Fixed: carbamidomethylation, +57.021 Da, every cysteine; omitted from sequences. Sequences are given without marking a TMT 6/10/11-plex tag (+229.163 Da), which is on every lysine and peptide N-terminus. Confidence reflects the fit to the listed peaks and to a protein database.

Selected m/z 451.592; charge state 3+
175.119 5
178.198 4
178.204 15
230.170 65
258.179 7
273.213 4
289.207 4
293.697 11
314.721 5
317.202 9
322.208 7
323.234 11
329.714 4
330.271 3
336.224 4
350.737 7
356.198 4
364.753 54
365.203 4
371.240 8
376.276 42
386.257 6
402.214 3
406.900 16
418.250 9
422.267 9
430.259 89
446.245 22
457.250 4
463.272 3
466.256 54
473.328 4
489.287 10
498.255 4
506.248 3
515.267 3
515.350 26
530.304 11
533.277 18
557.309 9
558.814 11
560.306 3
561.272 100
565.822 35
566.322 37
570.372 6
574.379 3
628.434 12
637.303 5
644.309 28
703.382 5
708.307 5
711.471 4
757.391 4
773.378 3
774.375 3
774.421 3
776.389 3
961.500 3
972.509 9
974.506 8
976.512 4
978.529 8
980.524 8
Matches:
1. SEDM[+15.9949]LRK (confidence 0.90)
Formula: C51[13C]8H103N13[15N]2O18S
Theoretical neutral mass: 1351.7535 Da
Bonds covered: 5 of 6
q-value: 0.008
Source protein: SEC14-like protein 4 (Sec14l4, Q8R0F9)
Observed mass: 1351.754 Da
Residues the ladder does not order: L5-R6
Marked peaks:
| m/z | ion |
|---|---|
| 376.276 | y1 |
| 323.234 | y3(2+) |
| 317.202 | b1 |
| 446.245 | b2 |
| 561.272 | b3 |
| 708.307 | b4 |
| 515.350 | y2-NH3 |
| 258.179 | y2-NH3(2+) |
| 628.434 | y3-NH3 |
| 314.721 | y3-NH3(2+) |
| 644.309 | b4-CH4SO |
| 757.391 | b5-CH4SO |
| 289.207 | a1 |
| 418.250 | a2 |
| 533.277 | a3 |
| 430.259 | precursor-CH4SO(3+) |
| 230.170 | cleaved tag |

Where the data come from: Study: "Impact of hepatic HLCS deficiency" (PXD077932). Material from Mus musculus was analysed. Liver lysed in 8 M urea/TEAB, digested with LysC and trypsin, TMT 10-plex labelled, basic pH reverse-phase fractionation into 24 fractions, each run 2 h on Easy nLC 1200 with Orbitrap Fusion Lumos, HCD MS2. Sample conditions: run type: fraction series; material: liver; genotype: Hlcs floxed; time: 24 h fasted; tmt mix: eGFP-injected control and iCre-injected Hlcs liver knockout; fraction: 15. The protease here was trypsin. Acquisition: HCD on Orbitrap Fusion Lumos.